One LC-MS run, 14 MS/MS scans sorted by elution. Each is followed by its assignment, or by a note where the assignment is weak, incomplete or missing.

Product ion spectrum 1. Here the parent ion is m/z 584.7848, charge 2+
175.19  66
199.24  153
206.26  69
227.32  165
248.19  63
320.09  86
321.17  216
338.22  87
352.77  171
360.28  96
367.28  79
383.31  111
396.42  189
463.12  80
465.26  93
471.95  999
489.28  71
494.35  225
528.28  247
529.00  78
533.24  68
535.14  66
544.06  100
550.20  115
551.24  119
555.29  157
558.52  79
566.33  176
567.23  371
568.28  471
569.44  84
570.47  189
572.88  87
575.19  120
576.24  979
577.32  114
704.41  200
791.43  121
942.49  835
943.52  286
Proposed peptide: ILC[Trioxidation]SKSENAR - fairly confident
Ions assigned:
  175.19 y1
  360.28 y3
  489.28 y4
  704.41 y6
  352.77 y6 2+
  942.49 y8
  471.95 y8 2+
  528.28 y9 2+
  227.32 b2
  465.26 b4
  199.24 a2
  396.42 y7 2+ or b7-H2O 2+
  791.43 y7 or b7-H2O
  943.52 y8 isotope

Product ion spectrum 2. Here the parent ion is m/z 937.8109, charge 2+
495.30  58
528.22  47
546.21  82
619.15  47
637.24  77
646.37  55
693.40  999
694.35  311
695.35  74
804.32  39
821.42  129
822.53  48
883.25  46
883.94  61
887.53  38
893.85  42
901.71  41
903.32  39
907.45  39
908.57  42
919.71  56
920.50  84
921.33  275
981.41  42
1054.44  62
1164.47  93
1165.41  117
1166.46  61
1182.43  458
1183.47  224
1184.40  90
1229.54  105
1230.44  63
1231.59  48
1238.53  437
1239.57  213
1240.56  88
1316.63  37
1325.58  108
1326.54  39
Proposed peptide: THC[Trioxidation]C[Carbamidomethyl]SPC[Carbamidomethyl]C[Carbamidomethyl]QPTC[Carbamidomethyl]C[Carbamidomethyl]R - fairly confident
Ions assigned:
  495.30 y3
  693.40 y5
  821.42 y6
  981.41 y7
  1238.53 y9
  1325.58 y10
  887.53 y13 2+
  637.24 b5
  1054.44 b8
  1182.43 b9
  804.32 y6-NH3
  619.15 b5-H2O
  1164.47 b9-H2O
  1165.41 b9-NH3
  694.35 y5 isotope
  822.53 y6 isotope
  1166.46 b9-NH3 isotope
  1183.47 b9 isotope
  1239.57 y9 isotope
  1326.54 y10 isotope

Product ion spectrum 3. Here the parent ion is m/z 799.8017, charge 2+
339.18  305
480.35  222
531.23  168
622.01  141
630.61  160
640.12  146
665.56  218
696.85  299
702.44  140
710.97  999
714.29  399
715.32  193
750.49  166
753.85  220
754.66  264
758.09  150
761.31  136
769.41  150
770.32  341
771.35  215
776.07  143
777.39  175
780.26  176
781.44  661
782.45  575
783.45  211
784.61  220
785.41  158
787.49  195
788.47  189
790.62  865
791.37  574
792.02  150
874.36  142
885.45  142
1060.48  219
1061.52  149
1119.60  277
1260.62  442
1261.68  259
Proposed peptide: C[Carbamidomethyl]YRPHC[Carbamidomethyl]GQ[Deamidated]SLC[Carbamidomethyl]C[Carbamidomethyl] - fairly confident
Ions assigned:
  339.18 y2
  885.45 y7
  480.35 b3
  714.29 b5
  874.36 b6
  1060.48 b8
  1260.62 b10
  710.97 b11 2+ or y11-H2O 2+
  790.62 precursor-H2O 2+
  715.32 b5 isotope
  1061.52 b8 isotope
  1261.68 b10 isotope

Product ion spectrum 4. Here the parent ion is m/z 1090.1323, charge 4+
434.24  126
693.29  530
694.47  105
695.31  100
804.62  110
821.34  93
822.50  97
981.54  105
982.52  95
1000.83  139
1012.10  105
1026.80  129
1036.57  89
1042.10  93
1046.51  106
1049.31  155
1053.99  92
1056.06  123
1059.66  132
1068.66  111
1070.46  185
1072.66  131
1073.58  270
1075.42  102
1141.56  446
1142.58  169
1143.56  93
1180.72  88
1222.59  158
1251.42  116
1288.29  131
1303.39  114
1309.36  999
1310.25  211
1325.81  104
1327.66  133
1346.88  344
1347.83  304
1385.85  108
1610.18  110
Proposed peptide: C[Carbamidomethyl]C[Carbamidomethyl]ISSC[Carbamidomethyl]C[Carbamidomethyl]RPSC[Carbamidomethyl]C[Carbamidomethyl]M[Oxidation]SSC[Carbamidomethyl]C[Carbamidomethyl]KPQC[Carbamidomethyl]C[Carbamidomethyl]QSVC[Carbamidomethyl]C[Carbamidomethyl]QPTC[Carbamidomethyl]C[Carbamidomethyl]R - fairly confident
Ions assigned:
  693.29 y5
  821.34 y6
  981.54 y7
  1141.56 y8
  1327.66 y10
  1385.85 y21 2+
  1346.88 y31 3+
  434.24 b3
  1056.06 y16-H2O 2+
  1222.59 y9-H2O or b28 3+
  694.47 y5 isotope
  1142.58 y8 isotope

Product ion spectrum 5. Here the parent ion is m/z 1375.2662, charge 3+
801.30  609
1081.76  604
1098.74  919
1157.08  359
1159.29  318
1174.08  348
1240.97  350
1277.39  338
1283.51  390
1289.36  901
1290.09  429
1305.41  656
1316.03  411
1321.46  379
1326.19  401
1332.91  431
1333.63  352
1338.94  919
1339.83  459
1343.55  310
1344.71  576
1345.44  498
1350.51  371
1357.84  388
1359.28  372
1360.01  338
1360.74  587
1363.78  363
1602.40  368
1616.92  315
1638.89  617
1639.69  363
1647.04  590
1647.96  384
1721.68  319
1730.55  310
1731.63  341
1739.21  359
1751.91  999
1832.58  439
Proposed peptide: C[Carbamidomethyl]PSVC[Carbamidomethyl]PEPVSC[Carbamidomethyl]PSTSC[Carbamidomethyl]RPLSC[Carbamidomethyl]SPGSSASAIC[Carbamidomethyl]RPTC[Carbamidomethyl]PR via the M+2 peak - tentative
Ions assigned:
  1616.92 y15
  1159.29 y21 2+
  1332.91 y24 2+
  1647.04 y30 2+
  1321.46 y36 3+ or b24-H2O 2+

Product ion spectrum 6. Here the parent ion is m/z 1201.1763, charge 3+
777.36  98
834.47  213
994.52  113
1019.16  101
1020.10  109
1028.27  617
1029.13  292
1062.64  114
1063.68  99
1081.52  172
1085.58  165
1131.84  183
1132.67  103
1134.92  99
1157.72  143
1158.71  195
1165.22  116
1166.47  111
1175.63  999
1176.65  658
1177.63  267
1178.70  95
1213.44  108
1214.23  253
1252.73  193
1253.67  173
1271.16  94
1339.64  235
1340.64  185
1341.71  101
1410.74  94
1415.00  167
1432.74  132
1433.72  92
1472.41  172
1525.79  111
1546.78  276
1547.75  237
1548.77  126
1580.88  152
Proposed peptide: SLLESEDC[Carbamidomethyl]KLPC[Carbamidomethyl]NPC[Carbamidomethyl]ATTNASGNSC[Carbamidomethyl]GPC[Carbamidomethyl]GTSQK via the M+1 peak - tentative; SLLESEDC[Carbamidomethyl]KLPC[Carbamidomethyl]NPC[Carbamidomethyl]ATTN[Deamidated]ASGNSC[Carbamidomethyl]GPC[Carbamidomethyl]GTSQK - doubtful; SLLESEDC[Carbamidomethyl]KLPC[Carbamidomethyl]N[Deamidated]PC[Carbamidomethyl]ATTNASGNSC[Carbamidomethyl]GPC[Carbamidomethyl]GTSQK - doubtful; SLLESEDC[Carbamidomethyl]KLPC[Carbamidomethyl]NPC[Carbamidomethyl]ATTNASGN[Deamidated]SC[Carbamidomethyl]GPC[Carbamidomethyl]GTSQK - doubtful
Ions assigned, assuming the first:
  777.36 y7
  834.47 y8
  994.52 y9
  1081.52 y10
  1252.73 y12
  1339.64 y13
  1410.74 y14
  1028.27 y20 2+
  1165.22 y22 2+
  1213.44 y23 2+
  1062.64 b9
  1175.63 b10
  1432.74 b12
  1546.78 b13
  1131.84 b20 2+
  1157.72 b10-H2O
  1176.65 b10 isotope
  1253.67 y12 isotope
  1340.64 y13 isotope
  1433.72 b12 isotope
  1547.75 b13 isotope

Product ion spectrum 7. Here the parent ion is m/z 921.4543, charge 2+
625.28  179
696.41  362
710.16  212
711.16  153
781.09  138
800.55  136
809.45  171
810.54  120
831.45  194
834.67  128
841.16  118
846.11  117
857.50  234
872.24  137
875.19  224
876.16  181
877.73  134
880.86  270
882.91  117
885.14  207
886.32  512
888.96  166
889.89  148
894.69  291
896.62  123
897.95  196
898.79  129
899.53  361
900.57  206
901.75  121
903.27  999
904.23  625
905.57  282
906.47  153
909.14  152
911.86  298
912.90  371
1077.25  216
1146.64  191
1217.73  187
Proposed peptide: not identified

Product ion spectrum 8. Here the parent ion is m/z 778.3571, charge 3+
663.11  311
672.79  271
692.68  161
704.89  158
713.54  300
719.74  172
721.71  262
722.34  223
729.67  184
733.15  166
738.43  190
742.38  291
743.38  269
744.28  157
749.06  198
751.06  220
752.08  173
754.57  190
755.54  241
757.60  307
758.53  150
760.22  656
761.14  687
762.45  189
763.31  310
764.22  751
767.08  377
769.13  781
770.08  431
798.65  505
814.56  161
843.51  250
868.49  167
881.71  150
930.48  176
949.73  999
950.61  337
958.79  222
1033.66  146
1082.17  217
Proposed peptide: GISC[Carbamidomethyl]YR[Deamidated]GLTGGFGSHSVC[Carbamidomethyl]GGFR - doubtful
Ions assigned:
  663.11 y13 2+
  713.54 y14 2+
  798.65 y16 2+
  958.79 y18 2+
  1082.17 y20 2+
  738.43 b6
  949.73 b18 2+

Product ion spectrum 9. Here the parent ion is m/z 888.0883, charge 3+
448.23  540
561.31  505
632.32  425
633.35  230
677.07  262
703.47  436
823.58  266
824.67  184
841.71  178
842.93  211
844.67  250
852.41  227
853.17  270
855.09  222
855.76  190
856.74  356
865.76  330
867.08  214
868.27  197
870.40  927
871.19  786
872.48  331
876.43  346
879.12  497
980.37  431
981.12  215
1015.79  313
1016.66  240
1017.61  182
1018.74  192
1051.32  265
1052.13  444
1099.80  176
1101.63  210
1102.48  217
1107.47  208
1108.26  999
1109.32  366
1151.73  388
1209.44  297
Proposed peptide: C[Carbamidomethyl]QNSKLEAAVAQSEQQGEAALSDAR via the M+1 peak - doubtful; C[Carbamidomethyl]QN[Deamidated]SKLEAAVAQSEQQGEAALSDAR - doubtful; C[Carbamidomethyl]Q[Deamidated]NSKLEAAVAQSEQQGEAALSDAR - doubtful; C[Carbamidomethyl]QNSKLEAAVAQSEQ[Deamidated]QGEAALSDAR - doubtful
Ions assigned, assuming the first:
  448.23 y4
  561.31 y5
  632.32 y6
  703.47 y7
  865.76 y17 2+
  1101.63 b10
  980.37 b18 2+
  1015.79 b19 2+
  1051.32 b20 2+
  1107.47 b21 2+
  633.35 y6 isotope

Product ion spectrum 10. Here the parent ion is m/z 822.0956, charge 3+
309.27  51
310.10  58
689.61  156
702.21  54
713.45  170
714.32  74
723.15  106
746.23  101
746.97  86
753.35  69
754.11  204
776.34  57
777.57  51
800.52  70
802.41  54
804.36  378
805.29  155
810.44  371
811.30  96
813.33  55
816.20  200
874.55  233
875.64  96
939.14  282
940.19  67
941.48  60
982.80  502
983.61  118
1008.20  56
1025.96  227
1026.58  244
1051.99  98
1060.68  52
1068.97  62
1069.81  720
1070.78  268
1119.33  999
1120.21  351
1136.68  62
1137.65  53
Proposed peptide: QVVSSSEQLQ[Deamidated]SYQAEIIELRR - tentative; QVVSSSEQLQSYQ[Deamidated]AEIIELRR - doubtful; QVVSSSEQ[Deamidated]LQSYQAEIIELRR - doubtful
The peaks do not settle the modification site.
Ions assigned, assuming the first:
  689.61 y11 2+
  754.11 y12 2+
  810.44 y13 2+
  874.55 y14 2+
  939.14 y15 2+
  982.80 y16 2+
  1025.96 y17 2+
  1069.81 y18 2+
  713.45 y18 3+
  1119.33 y19 2+
  1060.68 y18-H2O 2+
  309.27 b3-H2O
  310.10 b3-NH3
  941.48 b9-NH3
  1136.68 b20-H2O 2+
  816.20 precursor-H2O 3+

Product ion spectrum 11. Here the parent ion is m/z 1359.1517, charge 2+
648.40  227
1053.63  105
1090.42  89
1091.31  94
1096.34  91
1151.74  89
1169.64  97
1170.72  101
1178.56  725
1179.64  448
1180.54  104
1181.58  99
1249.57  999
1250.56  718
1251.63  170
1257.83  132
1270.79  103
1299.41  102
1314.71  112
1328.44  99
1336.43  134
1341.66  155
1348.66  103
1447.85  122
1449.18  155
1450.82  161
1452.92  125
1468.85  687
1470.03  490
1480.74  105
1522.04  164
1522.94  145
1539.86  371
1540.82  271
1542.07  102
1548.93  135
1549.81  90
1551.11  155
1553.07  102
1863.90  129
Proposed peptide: QITSGPSAIGGSITVVAPDSC[Carbamidomethyl]APC[Trioxidation]QPR - doubtful
Ions assigned:
  648.40 y5
  1178.56 y10
  1249.57 y11
  1348.66 y12
  1447.85 y13
  1548.93 y14
  1169.64 b13
  1270.79 b14
  1468.85 b16
  1539.86 b17
  1151.74 b13-H2O
  1450.82 b16-H2O
  1179.64 y10 isotope
  1250.56 y11 isotope
  1470.03 b16 isotope
  1540.82 b17 isotope
  1549.81 y14 isotope

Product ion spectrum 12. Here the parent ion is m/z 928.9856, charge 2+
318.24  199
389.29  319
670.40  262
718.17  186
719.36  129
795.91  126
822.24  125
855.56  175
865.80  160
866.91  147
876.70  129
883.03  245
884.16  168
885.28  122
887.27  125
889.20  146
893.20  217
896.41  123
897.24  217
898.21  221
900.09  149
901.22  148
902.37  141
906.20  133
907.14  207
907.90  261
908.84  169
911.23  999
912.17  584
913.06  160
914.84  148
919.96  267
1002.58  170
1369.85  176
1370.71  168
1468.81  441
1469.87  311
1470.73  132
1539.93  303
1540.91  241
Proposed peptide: QITSGPSAIGGSITVVAPDS - fairly confident
Ions assigned:
  318.24 y3
  389.29 y4
  1002.58 y11
  855.56 b9
  1369.85 b15
  1468.81 b16
  1539.93 b17
  670.40 y7-H2O
  919.96 precursor-H2O 2+
  1469.87 b16 isotope
  1540.91 b17 isotope

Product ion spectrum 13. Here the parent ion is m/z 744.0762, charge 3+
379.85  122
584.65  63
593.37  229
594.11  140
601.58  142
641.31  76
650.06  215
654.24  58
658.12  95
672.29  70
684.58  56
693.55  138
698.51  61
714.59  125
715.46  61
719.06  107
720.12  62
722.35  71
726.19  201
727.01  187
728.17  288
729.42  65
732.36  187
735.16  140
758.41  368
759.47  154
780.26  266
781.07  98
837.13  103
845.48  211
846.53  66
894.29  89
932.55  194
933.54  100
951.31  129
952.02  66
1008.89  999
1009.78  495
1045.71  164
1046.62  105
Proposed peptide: no confident match

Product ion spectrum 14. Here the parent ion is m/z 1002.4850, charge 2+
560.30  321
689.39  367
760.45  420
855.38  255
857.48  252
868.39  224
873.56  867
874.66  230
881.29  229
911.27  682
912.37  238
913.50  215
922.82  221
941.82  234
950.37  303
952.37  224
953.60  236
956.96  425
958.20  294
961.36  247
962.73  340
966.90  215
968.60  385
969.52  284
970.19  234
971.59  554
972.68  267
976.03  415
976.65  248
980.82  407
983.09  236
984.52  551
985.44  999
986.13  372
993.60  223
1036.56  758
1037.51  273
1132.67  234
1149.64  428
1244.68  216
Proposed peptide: [Acetyl]-INGDGQEVLYLAEGDNVR - doubtful
Ions assigned:
  560.30 y5
  689.39 y6
  760.45 y7
  873.56 y8
  1036.56 y9
  1149.64 y10
  855.38 b8
  968.60 b9
  1244.68 b11
  1132.67 y10-NH3
  993.60 precursor-H2O 2+
  874.66 y8 isotope
  969.52 b9 isotope
  1037.51 y9 isotope

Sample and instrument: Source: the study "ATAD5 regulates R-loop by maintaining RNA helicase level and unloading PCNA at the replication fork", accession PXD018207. Source species: Homo sapiens. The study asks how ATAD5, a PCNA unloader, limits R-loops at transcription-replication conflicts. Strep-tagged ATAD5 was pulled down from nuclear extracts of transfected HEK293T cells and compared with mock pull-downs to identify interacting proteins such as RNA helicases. Conditions of this sample: strain: HEK293T; material: nuclear extract; extract: Strep-Tactin pull-down. Enzymatic digestion was performed using trypsin. Note that the data were acquired on Orbitrap Fusion Lumos with CID fragmentation. The fragment scans are low resolution (about ±0.5 m/z).